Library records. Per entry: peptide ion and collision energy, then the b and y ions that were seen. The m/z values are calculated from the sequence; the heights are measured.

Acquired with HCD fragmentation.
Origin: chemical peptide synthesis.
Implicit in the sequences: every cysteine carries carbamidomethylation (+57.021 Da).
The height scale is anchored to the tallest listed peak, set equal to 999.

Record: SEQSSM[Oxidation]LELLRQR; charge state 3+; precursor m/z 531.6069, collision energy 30
175.119(60) [y1]
217.082(440) [b2]
343.227(60) [y5++]
345.140(50) [b3]
407.748(90) [y6++]
464.290(130) [y7++]
537.808(90) [y8++]
581.324(260) [y9++]
624.840(819) [y10++]
688.869(999) [y11++]
753.391(30) [y12++]

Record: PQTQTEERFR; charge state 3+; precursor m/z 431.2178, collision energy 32
175.119(120) [y1]
226.119(130) [b2]
239.648(50) [y3++]
304.169(220) [y4++]
322.187(80) [y2]
327.166(20) [b3]
368.690(30) [y5++]
419.214(70) [y6++]
478.288(30) [y3]
483.244(120) [y7++]
533.767(999) [y8++]
559.267(20) [b9++]
597.797(819) [y9++]
607.331(50) [y4]
837.421(50) [y6]

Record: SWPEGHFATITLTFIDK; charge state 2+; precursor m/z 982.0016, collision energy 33
147.113(300) [y1]
262.140(410) [y2]
274.119(360) [b2]
375.224(210) [y3]
522.292(240) [y4]
614.293(50) [b11++]
623.340(250) [y5]
694.294(40) [b6]
703.888(100) [y12++]
732.398(100) [y13++]
736.424(90) [y6]
796.920(30) [y14++]
837.472(210) [y7]
841.363(30) [b7]
845.446(999) [y15++]
851.435(30) [b15++]
908.949(40) [b16++]
912.400(90) [b8]
1013.448(30) [b9]
1051.603(130) [y9]
1122.641(300) [y10]
1126.532(50) [b10]
1227.579(40) [b11]
1269.709(290) [y11]
1406.768(40) [y12]
1463.789(30) [y13]
1689.885(30) [y15]

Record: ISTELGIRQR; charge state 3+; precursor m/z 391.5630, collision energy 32
175.119(130) [y1]
201.123(30) [b2]
303.178(40) [y2]
315.196(30) [y5++]
371.738(210) [y6++]
436.259(80) [y7++]
486.783(310) [y8++]
530.299(999) [y9++]
629.384(40) [y5]
742.468(20) [y6]
871.511(20) [y7]